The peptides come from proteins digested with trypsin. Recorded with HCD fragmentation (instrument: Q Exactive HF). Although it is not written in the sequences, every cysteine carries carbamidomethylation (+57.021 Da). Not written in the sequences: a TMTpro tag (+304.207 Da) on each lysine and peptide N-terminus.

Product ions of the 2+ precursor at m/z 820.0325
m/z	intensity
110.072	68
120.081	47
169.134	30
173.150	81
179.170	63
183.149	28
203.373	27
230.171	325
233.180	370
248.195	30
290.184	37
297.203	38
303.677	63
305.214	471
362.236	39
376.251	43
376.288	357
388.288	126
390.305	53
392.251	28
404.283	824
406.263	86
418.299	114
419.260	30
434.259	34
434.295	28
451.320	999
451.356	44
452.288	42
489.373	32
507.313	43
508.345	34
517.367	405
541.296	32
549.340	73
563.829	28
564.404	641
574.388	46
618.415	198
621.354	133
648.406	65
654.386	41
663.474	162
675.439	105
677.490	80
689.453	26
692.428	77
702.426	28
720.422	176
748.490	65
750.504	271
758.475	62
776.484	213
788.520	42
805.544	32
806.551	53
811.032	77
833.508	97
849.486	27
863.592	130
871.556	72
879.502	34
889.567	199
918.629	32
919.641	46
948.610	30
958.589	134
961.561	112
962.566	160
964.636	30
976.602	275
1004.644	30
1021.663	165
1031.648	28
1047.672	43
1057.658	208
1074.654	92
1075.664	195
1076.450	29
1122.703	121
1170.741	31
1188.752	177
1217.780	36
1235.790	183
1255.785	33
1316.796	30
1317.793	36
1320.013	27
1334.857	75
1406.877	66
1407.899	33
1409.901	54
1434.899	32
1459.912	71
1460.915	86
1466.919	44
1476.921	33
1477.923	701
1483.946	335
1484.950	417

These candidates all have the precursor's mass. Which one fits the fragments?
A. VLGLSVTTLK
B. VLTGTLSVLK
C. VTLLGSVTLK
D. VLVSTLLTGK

Choice B, VLTGTLSVLK. b and y ion matches: 9 for A, 18 for B, 9 for C and 7 for D.

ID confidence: 0.90
Fragment matches: tag ion = 305.214, a1 = 376.288, b1 = 404.283, y1-NH3 = 434.295, y1 = 451.320, a2 = 489.373, b2 = 517.367, y2 = 564.404, b3 = 618.415, y3 = 663.474, b4 = 675.439, a5 = 748.490, y4 = 750.504, b5-H2O = 758.475, b5 = 776.484, precursor-H2O++ = 811.032, y5 = 863.592, b6-H2O = 871.556, b6 = 889.567, a7 = 948.610, b7-H2O = 958.589, y6 = 964.636, b7 = 976.602, y7 = 1021.663, a8 = 1047.672, b8-H2O = 1057.658, b8 = 1075.664, y8 = 1122.703, b9-H2O = 1170.741, b9 = 1188.752, y9-H2O = 1217.780, y9 = 1235.790